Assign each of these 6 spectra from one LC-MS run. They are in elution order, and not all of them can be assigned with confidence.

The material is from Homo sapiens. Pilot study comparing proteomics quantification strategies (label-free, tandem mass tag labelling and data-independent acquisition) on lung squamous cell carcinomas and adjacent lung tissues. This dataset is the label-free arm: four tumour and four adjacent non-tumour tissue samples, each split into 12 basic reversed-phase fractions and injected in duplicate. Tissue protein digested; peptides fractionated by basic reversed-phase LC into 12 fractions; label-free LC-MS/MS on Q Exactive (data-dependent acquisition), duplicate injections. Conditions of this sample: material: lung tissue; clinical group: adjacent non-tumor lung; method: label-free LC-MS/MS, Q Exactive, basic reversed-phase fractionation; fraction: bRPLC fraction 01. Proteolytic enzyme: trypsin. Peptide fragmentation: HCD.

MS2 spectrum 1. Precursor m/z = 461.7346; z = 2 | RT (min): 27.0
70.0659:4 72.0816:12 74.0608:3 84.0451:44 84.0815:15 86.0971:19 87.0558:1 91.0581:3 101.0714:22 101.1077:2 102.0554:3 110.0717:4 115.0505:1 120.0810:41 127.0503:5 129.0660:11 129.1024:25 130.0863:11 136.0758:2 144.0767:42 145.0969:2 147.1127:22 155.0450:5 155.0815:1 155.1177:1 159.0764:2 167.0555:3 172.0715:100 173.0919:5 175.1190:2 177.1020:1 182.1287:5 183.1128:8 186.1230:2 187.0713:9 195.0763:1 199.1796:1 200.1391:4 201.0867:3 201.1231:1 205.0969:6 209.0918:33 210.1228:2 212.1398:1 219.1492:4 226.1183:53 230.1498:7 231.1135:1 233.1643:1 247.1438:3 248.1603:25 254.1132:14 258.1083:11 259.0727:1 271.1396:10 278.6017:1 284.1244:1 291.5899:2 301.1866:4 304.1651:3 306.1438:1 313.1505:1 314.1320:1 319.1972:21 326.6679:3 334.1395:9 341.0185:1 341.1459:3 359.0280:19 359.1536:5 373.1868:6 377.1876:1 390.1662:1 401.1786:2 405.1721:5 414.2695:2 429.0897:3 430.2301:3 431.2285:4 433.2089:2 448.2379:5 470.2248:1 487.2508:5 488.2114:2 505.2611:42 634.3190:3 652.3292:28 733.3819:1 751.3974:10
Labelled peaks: Imm-V at 72.0816, Imm-T at 74.0608, Imm-E-H2O at 84.0451, Imm-K-NH3 at 84.0815, Imm-Q at 101.0714, Imm-K at 101.1077, Imm-E at 102.0554, Imm-F at 120.0810, y1-H2O at 129.1024, y1-NH3 at 130.0863, a1 at 144.0767, internal AT-CO at 145.0969, y1 at 147.1127, internal AT-H2O at 155.0815, internal GE-CO at 159.0764, b1 at 172.0715, internal AT at 173.0919, internal FG-CO at 177.1020, internal GE at 187.0713, internal EA at 201.0867, internal FG at 205.0969, internal VF-CO at 219.1492, y2-H2O at 230.1498, internal VF at 247.1438, y2 at 248.1603, b2-NH3 at 254.1132, internal GEA at 258.1083, b2 at 271.1396, y3-H2O at 301.1866, internal VFG at 304.1651, y3 at 319.1972, y6²⁺ at 326.6679, internal FGE at 334.1395, internal GEAT at 359.1536, b3-NH3 at 401.1786, y4-H2O at 430.2301, internal VFGE at 433.2089, y4 at 448.2379, y5-H2O at 487.2508, y5 at 505.2611, y6-H2O at 634.3190, y6 at 652.3292, y7-H2O at 733.3819, y7 at 751.3974
Sequence: [+43.0058]-QVFGEATK
Match probability: 99%

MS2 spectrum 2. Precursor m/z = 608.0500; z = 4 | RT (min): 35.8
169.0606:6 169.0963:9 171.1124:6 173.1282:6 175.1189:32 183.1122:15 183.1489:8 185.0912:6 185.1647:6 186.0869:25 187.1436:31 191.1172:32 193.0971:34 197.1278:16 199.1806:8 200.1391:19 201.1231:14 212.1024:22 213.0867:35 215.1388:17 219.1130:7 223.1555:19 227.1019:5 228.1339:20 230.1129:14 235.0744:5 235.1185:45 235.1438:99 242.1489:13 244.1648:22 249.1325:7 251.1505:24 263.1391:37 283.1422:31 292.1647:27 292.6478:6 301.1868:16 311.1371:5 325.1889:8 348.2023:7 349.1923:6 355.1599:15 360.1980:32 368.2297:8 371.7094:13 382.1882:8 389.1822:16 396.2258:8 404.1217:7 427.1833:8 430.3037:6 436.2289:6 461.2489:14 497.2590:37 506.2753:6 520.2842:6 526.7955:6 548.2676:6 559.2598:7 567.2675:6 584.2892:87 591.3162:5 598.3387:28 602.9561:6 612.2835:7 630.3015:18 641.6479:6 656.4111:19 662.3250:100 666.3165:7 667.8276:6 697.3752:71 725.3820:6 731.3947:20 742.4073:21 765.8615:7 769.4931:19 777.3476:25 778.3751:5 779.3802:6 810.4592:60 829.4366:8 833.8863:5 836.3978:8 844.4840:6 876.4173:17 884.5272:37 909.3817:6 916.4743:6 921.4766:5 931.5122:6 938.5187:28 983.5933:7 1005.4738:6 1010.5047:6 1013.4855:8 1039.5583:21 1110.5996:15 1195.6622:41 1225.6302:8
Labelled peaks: y1 at 175.1189, a2 at 235.1438, y4²⁺ at 249.1325, b2 at 263.1391, y5²⁺ at 292.6478, internal PHL at 348.2023, y6²⁺ at 349.1923, y3 at 360.1980, internal FPH at 382.1882, internal C[+57.0215]QD at 404.1217, y8-NH3²⁺ at 461.2489, y4 at 497.2590, internal PHLSA at 506.2753, y9²⁺ at 520.2842, y5-NH3 at 567.2675, y5 at 584.2892, y6 at 697.3752, y7 at 810.4592, y15²⁺ at 836.3978, y8 at 938.5187, y9 at 1039.5583, y10 at 1110.5996, y11 at 1225.6302
Sequence: VYFPHLSAC[+57.0215]QDATQLLSHGQR isolated at M+1
Match probability: 90%

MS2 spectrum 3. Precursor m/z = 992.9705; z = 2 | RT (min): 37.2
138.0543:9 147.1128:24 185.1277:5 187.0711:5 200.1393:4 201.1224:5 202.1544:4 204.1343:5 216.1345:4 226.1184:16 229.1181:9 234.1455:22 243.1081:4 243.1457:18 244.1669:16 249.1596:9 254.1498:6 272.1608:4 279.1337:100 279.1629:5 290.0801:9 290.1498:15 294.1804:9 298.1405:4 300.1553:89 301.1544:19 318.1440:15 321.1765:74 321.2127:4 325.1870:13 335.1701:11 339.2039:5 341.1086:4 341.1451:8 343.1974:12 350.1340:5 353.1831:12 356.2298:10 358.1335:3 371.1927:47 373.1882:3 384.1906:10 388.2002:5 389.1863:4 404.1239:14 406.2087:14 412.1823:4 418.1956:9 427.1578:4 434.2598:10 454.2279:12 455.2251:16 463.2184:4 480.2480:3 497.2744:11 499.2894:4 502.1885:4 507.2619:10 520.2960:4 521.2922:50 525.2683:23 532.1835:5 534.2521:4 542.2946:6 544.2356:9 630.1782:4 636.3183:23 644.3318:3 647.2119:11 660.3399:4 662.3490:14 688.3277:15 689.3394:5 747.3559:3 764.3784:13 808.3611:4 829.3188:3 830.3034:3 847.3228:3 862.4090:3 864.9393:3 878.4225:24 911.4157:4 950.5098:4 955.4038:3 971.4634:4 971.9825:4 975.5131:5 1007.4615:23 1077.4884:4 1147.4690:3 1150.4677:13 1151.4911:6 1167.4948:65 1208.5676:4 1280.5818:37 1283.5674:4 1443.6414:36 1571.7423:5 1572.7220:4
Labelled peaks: y1 at 147.1128, internal LA at 185.1277, b2 at 187.0711, internal SI at 201.1224, y2-H2O at 216.1345, internal DL at 229.1181, y2 at 234.1455, internal NQ at 243.1081, internal AK[+43.0058] at 243.1457, a3 at 272.1608, internal C[+57.0215]E at 290.0801, b3 at 300.1553, y3 at 321.1765, internal K[+43.0058]Y at 335.1701, a4 at 343.1974, b4-H2O at 353.1831, internal LAK[+43.0058] at 356.2298, internal NQD at 358.1335, b4 at 371.1927, internal C[+57.0215]EN at 404.1239, internal AK[+43.0058]Y at 406.2087, y4 at 434.2598, y5 at 521.2922, b5-NH3 at 525.2683, internal C[+57.0215]ENQ at 532.1835, b5 at 542.2946, y6 at 636.3183, b6-NH3 at 688.3277, y7-NH3 at 747.3559, y7 at 764.3784, y8 at 878.4225, y9 at 1007.4615, y10-NH3 at 1150.4677, y10 at 1167.4948, y11 at 1280.5818, y12 at 1443.6414
Sequence: ADLAK[+43.0058]YIC[+57.0215]ENQDSISSK
Match probability: 99%

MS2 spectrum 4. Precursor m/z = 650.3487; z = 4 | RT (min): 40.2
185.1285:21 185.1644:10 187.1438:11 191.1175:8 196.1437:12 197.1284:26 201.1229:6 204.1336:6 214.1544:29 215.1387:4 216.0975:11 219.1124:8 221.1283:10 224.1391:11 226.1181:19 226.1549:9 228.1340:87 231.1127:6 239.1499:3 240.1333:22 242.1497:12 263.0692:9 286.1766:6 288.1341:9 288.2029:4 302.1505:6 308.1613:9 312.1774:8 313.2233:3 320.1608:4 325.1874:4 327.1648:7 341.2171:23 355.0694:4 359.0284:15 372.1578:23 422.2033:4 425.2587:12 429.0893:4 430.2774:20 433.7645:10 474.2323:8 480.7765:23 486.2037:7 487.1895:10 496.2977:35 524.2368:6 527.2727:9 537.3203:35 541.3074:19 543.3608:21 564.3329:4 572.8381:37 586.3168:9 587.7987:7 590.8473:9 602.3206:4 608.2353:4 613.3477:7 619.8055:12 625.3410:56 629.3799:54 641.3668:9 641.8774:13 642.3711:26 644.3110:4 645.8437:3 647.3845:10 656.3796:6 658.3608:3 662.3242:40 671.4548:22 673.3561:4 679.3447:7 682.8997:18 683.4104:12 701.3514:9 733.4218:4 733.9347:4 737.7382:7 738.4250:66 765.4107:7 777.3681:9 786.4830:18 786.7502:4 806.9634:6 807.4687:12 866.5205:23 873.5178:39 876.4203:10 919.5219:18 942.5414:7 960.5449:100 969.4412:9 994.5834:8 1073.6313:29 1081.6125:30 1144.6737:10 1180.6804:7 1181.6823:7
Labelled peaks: a2 at 214.1544, b2-H2O at 224.1391, b2 at 242.1497, internal TAL at 286.1766, internal FTA-H2O at 302.1505, y2 at 312.1774, internal FTA at 320.1608, b3-CH4SO at 325.1874, b3-NH3 at 372.1578, y3 at 425.2587, y7²⁺ at 433.7645, internal PQFT at 474.2323, b4-H2O at 486.2037, b4-NH3 at 487.1895, y4 at 496.2977, y9²⁺ at 541.3074, y10²⁺ at 590.8473, y16³⁺ at 613.3477, y5 at 625.3410, b11-H2O²⁺ at 644.3110, p-H2O⁴⁺ at 645.8437, y11²⁺ at 647.3845, y12²⁺ at 682.8997, y13²⁺ at 733.4218, y6 at 738.4250, y14²⁺ at 806.9634, y14²⁺ M+1 at 807.4687, y7 at 866.5205, y16²⁺ at 919.5219, b8-NH3 at 969.4412, y8 at 994.5834, y9 at 1081.6125, y10 at 1180.6804, y10 M+1 at 1181.6823
Sequence: QLM[+15.9949]DEKPQFTALVSQKLEALHR
Match probability: 99%

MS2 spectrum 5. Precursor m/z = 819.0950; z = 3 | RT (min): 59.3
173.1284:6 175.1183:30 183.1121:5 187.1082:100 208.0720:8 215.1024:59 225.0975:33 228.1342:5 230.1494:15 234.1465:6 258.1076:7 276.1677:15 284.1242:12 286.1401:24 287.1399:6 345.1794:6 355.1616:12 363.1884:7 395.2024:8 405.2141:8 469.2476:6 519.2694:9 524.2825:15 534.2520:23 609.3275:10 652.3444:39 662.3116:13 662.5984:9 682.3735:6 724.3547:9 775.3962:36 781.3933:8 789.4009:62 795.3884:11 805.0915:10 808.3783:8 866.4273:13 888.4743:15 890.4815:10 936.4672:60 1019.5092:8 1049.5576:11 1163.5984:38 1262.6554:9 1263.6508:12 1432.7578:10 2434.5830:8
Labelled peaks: y1 at 175.1183, y6²⁺ at 395.2024, y4 at 524.2825, y5 at 652.3444, b6 at 781.3933, y6 at 789.4009, y7 at 936.4672, y8 at 1049.5576, y9 at 1163.5984, y10 at 1262.6554, y10 M+1 at 1263.6508, y12 at 1432.7578
Sequence: [+43.0058]-TKLEEHLEGIVNIFHQYSVR
Match probability: 99%

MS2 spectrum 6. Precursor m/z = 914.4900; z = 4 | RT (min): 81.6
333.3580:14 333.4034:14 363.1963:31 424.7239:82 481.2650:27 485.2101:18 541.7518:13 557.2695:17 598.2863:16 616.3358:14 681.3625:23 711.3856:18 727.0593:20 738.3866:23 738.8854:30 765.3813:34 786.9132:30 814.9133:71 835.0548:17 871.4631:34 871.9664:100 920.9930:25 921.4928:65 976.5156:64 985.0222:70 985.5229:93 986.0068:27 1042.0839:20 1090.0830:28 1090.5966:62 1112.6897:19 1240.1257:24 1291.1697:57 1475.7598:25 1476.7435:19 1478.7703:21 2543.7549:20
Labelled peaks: y3 at 363.1963, b7²⁺ at 424.7239, b8²⁺ at 481.2650, b4 at 485.2101, b12²⁺ at 681.3625, b6 at 711.3856, y20³⁺ at 727.0593, b13²⁺ at 738.3866, b13²⁺ M+1 at 738.8854, y14²⁺ at 765.3813, b14²⁺ at 786.9132, y15²⁺ at 814.9133, y16²⁺ at 871.4631, y16²⁺ M+1 at 871.9664, y17²⁺ at 920.9930, y17²⁺ M+1 at 921.4928, y18-NH3²⁺ at 976.5156, y18²⁺ at 985.0222, y18²⁺ M+1 at 985.5229, y20²⁺ at 1090.0830, y23²⁺ at 1240.1257, b13 at 1475.7598
Sequence: HAFEIIHLLTGENPLQVLVNAIINSGPREDSTR isolated at M+1
Match probability: 80%
Could also be: HAFEIIHLLTGENPLQ[+0.9840]VLVNAIINSGPREDSTR, probability 10%